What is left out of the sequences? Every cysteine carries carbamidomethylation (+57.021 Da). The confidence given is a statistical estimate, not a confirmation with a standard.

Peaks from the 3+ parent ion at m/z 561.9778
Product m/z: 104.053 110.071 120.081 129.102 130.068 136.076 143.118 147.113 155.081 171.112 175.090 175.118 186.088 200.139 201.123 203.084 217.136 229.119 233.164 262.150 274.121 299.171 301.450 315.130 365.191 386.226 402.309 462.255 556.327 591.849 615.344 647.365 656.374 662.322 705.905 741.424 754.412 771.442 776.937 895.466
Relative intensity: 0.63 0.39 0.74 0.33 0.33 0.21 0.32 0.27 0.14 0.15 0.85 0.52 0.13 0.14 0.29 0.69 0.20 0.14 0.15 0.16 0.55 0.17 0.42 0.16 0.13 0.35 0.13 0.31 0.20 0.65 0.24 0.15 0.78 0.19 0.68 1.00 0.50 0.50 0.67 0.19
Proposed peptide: MAAVEANLLPETLRR, 99%
Modifications: none | Calculated monoisotopic mass: 1682.9138 Da | Error: -1.3 ppm | Backbone bonds with an ion: 8 of 14 | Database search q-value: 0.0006 | Species: Sus scrofa | Stretches of unproven order: N7-L9, P10-R14
Fragment assignments:
- 104.053: Imm-M
- 143.118: int(AV-CO)
- 171.112: int(AV)
- 175.090: a2
- 175.118: y1
- 186.088: int(AN)
- 201.123: int(VE-CO)
- 203.084: b2
- 229.119: int(VE)
- 274.121: b3
- 299.171: int(ANL)
- 315.130: int(EAN)
- 386.226: y6^2+
- 556.327: y9^2+
- 591.849: y10^2+
- 647.365: y11-H2O^2+
- 656.374: y11^2+
- 705.905: y12^2+
- 741.424: y13^2+
- 754.412: y6-NH3
- 771.442: y6
- 776.937: y14^2+
- 895.466: b9-H2O

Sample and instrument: The biological source of the sample is Sus scrofa domesticus. The protease here was trypsin. The instrument was Q Exactive HF, and the fragmentation method was HCD.